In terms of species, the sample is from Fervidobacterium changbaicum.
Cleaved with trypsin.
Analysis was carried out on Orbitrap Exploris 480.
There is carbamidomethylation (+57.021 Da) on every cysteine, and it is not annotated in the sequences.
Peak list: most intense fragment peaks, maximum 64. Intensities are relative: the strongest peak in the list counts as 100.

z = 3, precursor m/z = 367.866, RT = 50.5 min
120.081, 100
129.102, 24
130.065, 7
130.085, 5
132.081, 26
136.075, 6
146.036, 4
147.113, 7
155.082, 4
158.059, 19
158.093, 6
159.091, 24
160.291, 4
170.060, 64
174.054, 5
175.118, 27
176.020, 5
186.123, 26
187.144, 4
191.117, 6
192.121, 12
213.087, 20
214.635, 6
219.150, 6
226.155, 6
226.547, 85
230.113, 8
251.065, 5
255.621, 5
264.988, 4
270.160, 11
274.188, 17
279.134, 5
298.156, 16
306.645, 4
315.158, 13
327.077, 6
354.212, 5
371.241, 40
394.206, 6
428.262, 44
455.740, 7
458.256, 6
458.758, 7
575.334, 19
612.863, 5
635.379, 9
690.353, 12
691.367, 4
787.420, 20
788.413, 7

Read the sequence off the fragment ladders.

The 3+ precursor ion, m/z 367.866, has neutral mass 1100.576 Da.

y ions read from the C-terminal end; the starting point is water plus a proton (19.018):
y1 175.118: +156.100 = R
y2 274.188: +99.070 = V
y3 371.241: +97.053 = P
y4 428.262: +57.021 = G
y5 575.334: +147.072 = F
y6 690.353: +115.019 = D
y7 787.420: +97.067 = P
From: last y ion; to: whole peptide (MH+); difference: 314.16 = a gap (could be K + W, in either order)

Putting the steps together: [gap 314.16]PDFGPVR. This is not a full sequence.

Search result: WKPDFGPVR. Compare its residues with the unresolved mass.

314.16 = WK (calculated 314.174)
Peptide mass: 1100.577 Da (calculated).

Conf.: very high
Labelled peaks: {"Imm-F": 120.081, "y4": 428.262, "y3": 371.241, "y1": 175.118, "y3²⁺": 186.123, "Imm-W": 159.091, "y7": 787.420, "internal-PD": 213.087, "y5": 575.334, "y2": 274.188, "b2-NH3": 298.156, "y6": 690.353, "y7²⁺": 394.206, "y8²⁺": 458.256, "b2²⁺": 158.093, "internal-KP": 226.155, "y4²⁺": 214.635, "b4-NH3²⁺": 255.621, "y3-NH3": 354.212, "internal-GP": 155.082}